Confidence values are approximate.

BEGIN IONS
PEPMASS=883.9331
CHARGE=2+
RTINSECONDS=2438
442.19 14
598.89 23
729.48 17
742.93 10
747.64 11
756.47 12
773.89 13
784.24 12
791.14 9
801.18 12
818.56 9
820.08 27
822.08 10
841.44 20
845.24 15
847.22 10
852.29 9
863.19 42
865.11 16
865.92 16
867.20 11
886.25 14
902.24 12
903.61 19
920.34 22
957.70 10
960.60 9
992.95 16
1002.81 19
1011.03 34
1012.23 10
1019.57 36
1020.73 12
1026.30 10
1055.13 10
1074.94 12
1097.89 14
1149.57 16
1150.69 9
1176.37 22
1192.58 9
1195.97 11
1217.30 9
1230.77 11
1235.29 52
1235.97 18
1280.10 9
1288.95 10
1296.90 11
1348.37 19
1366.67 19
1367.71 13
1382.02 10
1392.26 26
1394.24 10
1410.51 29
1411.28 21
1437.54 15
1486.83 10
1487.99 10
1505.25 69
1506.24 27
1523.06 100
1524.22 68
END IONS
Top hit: SIEAMSEDGTFELLPK (near certain)
Molecular formula: C77H123N17O28S
Calculated monoisotopic mass: 1765.8444 Da
Precursor error: +4.1 ppm
Share of listed intensity explained: 23%
Bond coverage: 7 of 15
From protein: Small ribosomal subunit protein uS2 (rpsB, A0A2T5IKB4)
Protein's organism: Trichococcus patagoniensis
Precursor neutral mass: 1765.852 Da
Identified fragments: 845.24 (b8-H2O+) | 847.22 (y7+) | 863.19 (b8+) | 902.24 (b9-H2O+) | 920.34 (b9+) | 1019.57 (y9+) | 1020.73 (y9+ isotope) | 1235.29 (y11+) | 1366.67 (y12+) | 1367.71 (y12+ isotope) | 1410.51 (b13+) | 1437.54 (y13+)

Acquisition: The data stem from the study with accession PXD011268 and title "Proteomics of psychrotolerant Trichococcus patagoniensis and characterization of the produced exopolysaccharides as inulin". In terms of species, the sample is from Trichococcus patagoniensis. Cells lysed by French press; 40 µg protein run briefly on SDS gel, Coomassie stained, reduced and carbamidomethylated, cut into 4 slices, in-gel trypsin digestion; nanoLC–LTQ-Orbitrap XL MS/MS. Sample conditions: strain: DSM 18806T; material: cells; treatment: growth at 0 °C; extract: French press lysate, in-gel tryptic digest; fraction: gel slice c. The digestion used trypsin. Acquired with CID fragmentation. The fragment scans are low resolution (about ±0.5 m/z).